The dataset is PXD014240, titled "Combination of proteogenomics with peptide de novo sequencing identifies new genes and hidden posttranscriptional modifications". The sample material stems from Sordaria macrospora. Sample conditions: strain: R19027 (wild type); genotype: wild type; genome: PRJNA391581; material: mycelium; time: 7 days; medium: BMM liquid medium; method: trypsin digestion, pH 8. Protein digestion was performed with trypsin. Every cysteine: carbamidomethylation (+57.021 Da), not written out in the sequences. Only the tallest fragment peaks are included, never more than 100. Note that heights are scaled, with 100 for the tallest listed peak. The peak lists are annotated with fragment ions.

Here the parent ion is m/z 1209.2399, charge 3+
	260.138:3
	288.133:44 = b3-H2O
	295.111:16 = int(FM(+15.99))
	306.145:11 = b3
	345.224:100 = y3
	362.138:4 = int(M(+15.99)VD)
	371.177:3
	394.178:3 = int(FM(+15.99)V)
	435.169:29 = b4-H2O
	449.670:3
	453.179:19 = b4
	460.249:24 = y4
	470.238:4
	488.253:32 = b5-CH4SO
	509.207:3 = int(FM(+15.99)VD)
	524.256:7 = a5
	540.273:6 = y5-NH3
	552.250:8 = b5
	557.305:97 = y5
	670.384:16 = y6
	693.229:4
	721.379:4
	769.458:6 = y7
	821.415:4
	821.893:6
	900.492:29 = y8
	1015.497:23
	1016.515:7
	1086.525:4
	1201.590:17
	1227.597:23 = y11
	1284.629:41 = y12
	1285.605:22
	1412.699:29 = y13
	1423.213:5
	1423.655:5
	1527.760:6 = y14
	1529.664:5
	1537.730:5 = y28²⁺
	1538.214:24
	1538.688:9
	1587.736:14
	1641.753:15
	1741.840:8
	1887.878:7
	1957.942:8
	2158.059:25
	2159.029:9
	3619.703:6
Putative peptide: GTFM(+15.99)VDDSDLQEISLAFVNDKGPDDMVLPN(+0.98)GLR
Conf.: 90%
Lower-ranked matches: none found
PTMs: oxidation on M4 and deamidation on N30; Chemical formula: C156H245N39O56S2; Monoisotopic mass: 3624.6964 Da; Explained intensity: 69%; Protein match: Uncharacterized protein (SMACR_08935, A0A8S8ZPW9); Taxon: Sordaria macrospora; Residues the ladder does not order: G1-F3, D6-N19, P23-D25, G31-R33